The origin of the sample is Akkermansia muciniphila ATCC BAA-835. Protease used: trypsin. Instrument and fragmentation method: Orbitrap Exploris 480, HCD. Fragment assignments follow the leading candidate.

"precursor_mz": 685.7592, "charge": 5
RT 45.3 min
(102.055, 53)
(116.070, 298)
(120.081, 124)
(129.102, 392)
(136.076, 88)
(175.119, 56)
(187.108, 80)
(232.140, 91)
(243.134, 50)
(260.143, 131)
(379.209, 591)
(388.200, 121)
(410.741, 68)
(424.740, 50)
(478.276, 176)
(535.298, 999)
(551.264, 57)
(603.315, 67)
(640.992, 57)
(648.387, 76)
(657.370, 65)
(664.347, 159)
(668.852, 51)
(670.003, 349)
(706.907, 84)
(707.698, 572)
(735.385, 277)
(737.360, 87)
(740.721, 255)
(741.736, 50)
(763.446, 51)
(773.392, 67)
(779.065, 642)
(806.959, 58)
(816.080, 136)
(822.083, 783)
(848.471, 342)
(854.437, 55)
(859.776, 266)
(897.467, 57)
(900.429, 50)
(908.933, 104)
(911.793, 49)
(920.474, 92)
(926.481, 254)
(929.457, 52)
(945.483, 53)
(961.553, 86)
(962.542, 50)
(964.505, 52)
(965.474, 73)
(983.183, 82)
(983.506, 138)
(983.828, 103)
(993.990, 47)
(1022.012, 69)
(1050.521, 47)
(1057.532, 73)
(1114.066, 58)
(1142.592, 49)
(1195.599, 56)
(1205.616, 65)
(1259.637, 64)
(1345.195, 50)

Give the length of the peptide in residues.
The peptide has 32 residues.

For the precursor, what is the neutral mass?
Subtract 1.00728 from the m/z and multiply the result by 5: 3423.760 Da.

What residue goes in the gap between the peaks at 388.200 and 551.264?
The step is 163.064; tyrosine (Y) has residue mass 163.063 and matches it.

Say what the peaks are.
175.119 = y_1 +R, 232.140 = y_2 +G, 379.209 = y_3 +F, 478.276 = y_4 +V, 535.298 = y_5 +G, 648.387 = y_6 +I, 668.852 = y_13^2, 640.992 = y_19^3, 670.003 = y_20^3 +S, 707.698 = y_21^3 +L, 740.721 = y_22^3 +V, 779.065 = y_23^3 +D, 822.083 = y_24^3 +E, 859.776 = y_25^3 +L, 897.467 = y_26^3 +L, 260.143 = b_2 +MK, 388.200 = b_3 +Q, 551.264 = b_4 +Y, 664.347 = b_5 +L, 735.385 = b_6 +A, 848.471 = b_7 +L, 424.740 = b_7^2, 961.553 = b_8 +L, 1205.616 = b_10 +ED, 603.315 = b_10^2, 1259.637 = b_23^2, 243.134 = int(LE), 102.055 = immonium E, 120.081 = immonium F, 136.076 = immonium Y

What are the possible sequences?
MKQYLALLEDVLSNGAGREDRTGTGTIGVFGR, probability 0.99

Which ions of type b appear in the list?
b2, b3, b4, b5, b6, b7, b8, b10 and b23.

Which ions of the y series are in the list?
y1, y2, y3, y4, y5, y6, y13, y19, y20, y21, y22, y23, y24, y25 and y26.

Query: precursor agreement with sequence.
m/z calculated: 685.7587. Resulting error: +0.8 ppm.

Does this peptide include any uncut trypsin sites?
Missed sites: 3, after K2, R18 and R21.